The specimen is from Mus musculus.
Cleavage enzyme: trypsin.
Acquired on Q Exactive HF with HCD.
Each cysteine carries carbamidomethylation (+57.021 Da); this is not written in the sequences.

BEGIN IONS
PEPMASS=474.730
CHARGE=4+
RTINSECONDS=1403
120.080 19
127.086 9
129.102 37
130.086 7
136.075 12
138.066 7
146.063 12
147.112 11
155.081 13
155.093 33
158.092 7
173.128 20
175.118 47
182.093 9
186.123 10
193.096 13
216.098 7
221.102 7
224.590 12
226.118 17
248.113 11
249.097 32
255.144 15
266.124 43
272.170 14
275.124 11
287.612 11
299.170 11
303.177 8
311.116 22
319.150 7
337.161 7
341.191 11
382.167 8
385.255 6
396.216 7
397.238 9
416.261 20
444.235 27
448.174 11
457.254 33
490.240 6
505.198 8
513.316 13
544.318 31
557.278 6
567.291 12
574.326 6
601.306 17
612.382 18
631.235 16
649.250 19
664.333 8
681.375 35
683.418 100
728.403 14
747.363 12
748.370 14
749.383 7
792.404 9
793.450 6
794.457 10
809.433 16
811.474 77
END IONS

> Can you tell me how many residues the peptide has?
The peptide is 16 residues long.

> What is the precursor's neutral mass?
1894.891 Da, calculated as (m/z − 1.00728) × 4.

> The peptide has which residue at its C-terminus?
Arginine, i.e. R.

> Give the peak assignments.
175.118 [y1] | 303.177 [y2] | 416.261 [y3] | 544.318 [y4] | 681.375 [y5] | 341.191 [y5++] | 809.433 [y6] | 311.116 [b2] | 448.174 [b3] | 224.590 [b3++] | 505.198 [b4] | 649.250 [b6] | 158.092 [y1-NH3] | 792.404 [y6-NH3] | 567.291 [y9-NH3++] | 287.612 [b5-H2O++] | 631.235 [b6-H2O] | 146.063 [a1]

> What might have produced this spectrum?
1) [Acetyl]-MHHGSGPQNVQHQLQR, probability 0.99
Further peaks fit a co-eluting peptide: HQAVQLPR (2+, m/z 474.77): 266.124 [b2] | 272.170 [y2] | 337.161 [b3] | 385.255 [y3] | 612.382 [y5] | 683.418 [y6] | 811.474 [y7]